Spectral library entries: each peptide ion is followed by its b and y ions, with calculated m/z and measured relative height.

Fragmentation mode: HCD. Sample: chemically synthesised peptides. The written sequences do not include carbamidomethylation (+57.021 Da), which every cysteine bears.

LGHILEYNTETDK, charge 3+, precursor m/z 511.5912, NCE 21
147.113 Th / 9 (y1)
262.140 Th / 5 (y2)
297.142 Th / 21 (y5++)
308.172 Th / 7 (b3)
332.195 Th / 25 (b6++)
354.164 Th / 12 (y6++)
363.187 Th / 30 (y3)
413.727 Th / 36 (b7++)
421.256 Th / 18 (b4)
435.696 Th / 41 (y7++)
470.748 Th / 52 (b8++)
492.230 Th / 43 (y4)
521.272 Th / 27 (b9++)
534.340 Th / 21 (b5)
585.793 Th / 7 (b10++)
593.278 Th / 100 (y5)
663.382 Th / 80 (b6)
707.321 Th / 79 (y6)
710.341 Th / 7 (y12++)
826.446 Th / 32 (b7)
870.384 Th / 25 (y7)
940.489 Th / 14 (b8)

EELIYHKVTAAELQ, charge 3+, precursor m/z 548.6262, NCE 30
147.076 Th / 100 (y1)
259.092 Th / 14 (b2)
260.160 Th / 17 (y2)
372.177 Th / 9 (b3)
485.261 Th / 3 (b4)
498.777 Th / 1 (y9++)
531.277 Th / 3 (y5)
592.819 Th / 2 (b10++)
628.338 Th / 4 (b11++)
648.324 Th / 2 (b5)
692.859 Th / 40 (b12++)
731.393 Th / 2 (y7)
749.401 Th / 22 (b13++)
785.383 Th / 2 (b6)
996.547 Th / 1 (y9)
1012.546 Th / 2 (b8)
1384.711 Th / 2 (b12)

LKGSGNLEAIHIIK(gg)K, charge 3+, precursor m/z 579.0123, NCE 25
147.113 Th / 2 (y1)
242.186 Th / 12 (b2)
376.742 Th / 6 (y5++)
389.251 Th / 2 (y2)
468.803 Th / 2 (y7++)
502.335 Th / 5 (y3)
560.809 Th / 6 (b11++)
589.866 Th / 1 (y9++)
615.419 Th / 6 (y4)
617.351 Th / 2 (b12++)
675.399 Th / 5 (y11++)
718.915 Th / 7 (y12++)
747.425 Th / 100 (y13++)
752.478 Th / 6 (y5)
794.962 Th / 2 (b14++)
799.431 Th / 1 (b8)
811.473 Th / 5 (y14++)
865.562 Th / 1 (y6)
870.468 Th / 3 (b9)
936.599 Th / 2 (y7)
983.552 Th / 3 (b10)
1065.641 Th / 1 (y8)

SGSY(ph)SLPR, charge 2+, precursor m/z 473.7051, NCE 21
145.061 Th / 17 (b2)
175.119 Th / 5 (y1)
232.093 Th / 10 (b3)
272.172 Th / 48 (y2)
385.256 Th / 12 (y3)
401.678 Th / 100 (y6++)
430.189 Th / 50 (y7++)
472.288 Th / 27 (y4)
475.122 Th / 9 (b4)
562.154 Th / 3 (b5)
675.239 Th / 7 (b6)
715.317 Th / 28 (y5)
802.349 Th / 28 (y6)
859.371 Th / 5 (y7)

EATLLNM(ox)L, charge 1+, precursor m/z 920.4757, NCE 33
132.102 Th / 3 (y1)
201.087 Th / 14 (b2)
279.137 Th / 68 (y2)
302.135 Th / 68 (b3)
393.180 Th / 100 (y3)
415.219 Th / 43 (b4)
506.264 Th / 29 (y4)
528.303 Th / 16 (b5)
619.348 Th / 10 (y5)
642.346 Th / 10 (b6)
720.396 Th / 6 (y6)
789.381 Th / 10 (b7)

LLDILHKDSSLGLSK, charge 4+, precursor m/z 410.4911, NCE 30
147.113 Th / 26 (y1)
174.118 Th / 1 (y3++)
202.629 Th / 1 (y4++)
227.175 Th / 19 (b2)
234.145 Th / 84 (y2)
259.171 Th / 4 (y5++)
342.202 Th / 26 (b3)
347.229 Th / 14 (y3)
395.559 Th / 4 (y11+++)
404.250 Th / 100 (y4)
433.254 Th / 4 (y12+++)
455.286 Th / 2 (b4)
467.764 Th / 8 (y9++)
471.596 Th / 10 (y13+++)
509.291 Th / 10 (y14+++)
517.334 Th / 15 (y5)
536.293 Th / 50 (y10++)
592.835 Th / 36 (y11++)
604.366 Th / 6 (y6)
649.377 Th / 13 (y12++)
691.398 Th / 9 (y7)
706.891 Th / 45 (y13++)
806.425 Th / 19 (y8)
934.520 Th / 22 (y9)
1071.579 Th / 5 (y10)

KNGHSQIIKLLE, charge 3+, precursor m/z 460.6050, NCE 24
148.060 Th / 100 (y1)
261.145 Th / 38 (y2)
262.632 Th / 10 (b5++)
326.662 Th / 38 (b6++)
374.229 Th / 8 (y3)
383.204 Th / 22 (b7++)
437.226 Th / 29 (b4)
439.746 Th / 8 (b8++)
502.324 Th / 11 (y4)
503.793 Th / 17 (b9++)
560.335 Th / 39 (b10++)
569.335 Th / 10 (y10++)
615.408 Th / 37 (y5)
616.877 Th / 33 (b11++)
626.356 Th / 68 (y11++)
652.316 Th / 11 (b6)
728.492 Th / 21 (y6)
878.484 Th / 9 (b8)

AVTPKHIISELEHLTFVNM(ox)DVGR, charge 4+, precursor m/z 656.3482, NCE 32
171.113 Th / 91 (b2)
175.119 Th / 14 (y1)
232.140 Th / 37 (y2)
272.160 Th / 28 (b3)
297.139 Th / 12 (y5++)
317.687 Th / 8 (b6++)
331.209 Th / 86 (y3)
354.161 Th / 17 (y6++)
374.229 Th / 19 (b7++)
430.771 Th / 11 (b8++)
446.236 Th / 74 (y4)
474.287 Th / 5 (b9++)
485.937 Th / 23 (b13+++)
523.631 Th / 10 (b14+++)
538.809 Th / 8 (b10++)
557.314 Th / 22 (b15+++)
595.351 Th / 8 (b11++)
634.367 Th / 49 (b6)
652.824 Th / 22 (y11++)
659.872 Th / 22 (b12++)
707.314 Th / 100 (y6)
717.346 Th / 6 (y12++)
728.401 Th / 50 (b13++)
747.451 Th / 49 (b7)
752.060 Th / 7 (y19+++)
784.411 Th / 25 (y20+++)
784.943 Th / 19 (b14++)
797.751 Th / 11 (b21+++)
806.383 Th / 37 (y7)
818.093 Th / 38 (y21+++)
835.467 Th / 47 (b15++)
838.409 Th / 7 (y14++)
860.535 Th / 8 (b8)
881.925 Th / 61 (y15++)
909.001 Th / 25 (b16++)
938.467 Th / 33 (y16++)
953.451 Th / 43 (y8)
958.536 Th / 19 (b17++)
995.009 Th / 20 (y17++)
1015.557 Th / 18 (b18++)
1054.499 Th / 76 (y9)
1063.539 Th / 14 (y18++)
1167.583 Th / 27 (y10)
1189.694 Th / 5 (b11)
1304.642 Th / 10 (y11)
1318.737 Th / 11 (b12)

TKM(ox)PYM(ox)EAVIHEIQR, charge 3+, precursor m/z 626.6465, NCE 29
175.119 Th / 8 (y1)
230.150 Th / 58 (b2)
273.156 Th / 2 (y4++)
303.178 Th / 3 (y2)
341.685 Th / 23 (y5++)
377.185 Th / 22 (b3)
398.227 Th / 9 (y6++)
416.262 Th / 12 (y3)
457.193 Th / 3 (b7++)
483.280 Th / 6 (y8++)
492.712 Th / 5 (b8++)
545.304 Th / 22 (y4)
547.801 Th / 2 (y9++)
621.319 Th / 10 (y10++)
667.318 Th / 3 (b11++)
682.363 Th / 49 (y5)
702.851 Th / 15 (y11++)
731.839 Th / 2 (b12++)
751.377 Th / 100 (y12++)
795.447 Th / 29 (y6)
824.895 Th / 41 (y13++)
852.410 Th / 3 (b14++)
913.379 Th / 2 (b7)
965.553 Th / 10 (y8)
984.417 Th / 5 (b8)
1083.485 Th / 5 (b9)
1094.595 Th / 7 (y9)
1196.569 Th / 2 (b10)
1241.631 Th / 3 (y10)

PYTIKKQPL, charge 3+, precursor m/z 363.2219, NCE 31
132.102 Th / 23 (y1)
229.155 Th / 100 (y2)
261.123 Th / 41 (b2)
357.213 Th / 7 (y3)
362.171 Th / 49 (b3)
363.747 Th / 10 (y6++)
366.226 Th / 6 (b6++)
414.271 Th / 14 (y7++)
430.255 Th / 14 (b7++)
475.255 Th / 6 (b4)
485.308 Th / 11 (y4)
495.803 Th / 10 (y8++)
613.403 Th / 29 (y5)
726.487 Th / 6 (y6)

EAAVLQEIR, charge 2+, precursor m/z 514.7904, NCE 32
175.119 Th / 11 (y1)
201.087 Th / 15 (b2)
272.124 Th / 18 (b3)
288.203 Th / 16 (y2)
329.698 Th / 6 (y5++)
371.193 Th / 5 (b4)
379.232 Th / 2 (y6++)
417.246 Th / 16 (y3)
545.304 Th / 48 (y4)
658.388 Th / 100 (y5)
757.457 Th / 26 (y6)
828.494 Th / 28 (y7)
899.531 Th / 2 (y8)

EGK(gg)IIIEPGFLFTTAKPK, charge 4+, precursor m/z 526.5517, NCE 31
147.113 Th / 2 (y1)
244.166 Th / 19 (y2)
272.676 Th / 2 (y5++)
323.200 Th / 2 (y6++)
328.192 Th / 2 (b5++)
372.261 Th / 4 (y3)
396.734 Th / 4 (y7++)
402.901 Th / 14 (y11+++)
429.209 Th / 5 (b3)
443.298 Th / 6 (y4)
453.276 Th / 4 (y8++)
526.811 Th / 7 (y9++)
542.293 Th / 9 (b4)
544.345 Th / 12 (y5)
555.321 Th / 9 (y10++)
603.848 Th / 100 (y11++)
645.393 Th / 18 (y6)
655.377 Th / 15 (b5)
656.369 Th / 5 (b11++)
668.369 Th / 7 (y12++)
724.911 Th / 4 (y13++)
768.461 Th / 7 (b6)
792.461 Th / 19 (y7)
897.504 Th / 3 (b7)
905.545 Th / 7 (y8)
1052.614 Th / 2 (y9)
1109.635 Th / 3 (y10)
1206.688 Th / 3 (y11)

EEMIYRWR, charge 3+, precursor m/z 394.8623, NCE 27
175.119 Th / 5 (y1)
259.092 Th / 1 (b2)
259.153 Th / 6 (y3++)
340.685 Th / 77 (y4++)
361.198 Th / 4 (y2)
397.227 Th / 89 (y5++)
462.747 Th / 100 (y6++)
527.269 Th / 13 (y7++)
680.363 Th / 1 (y4)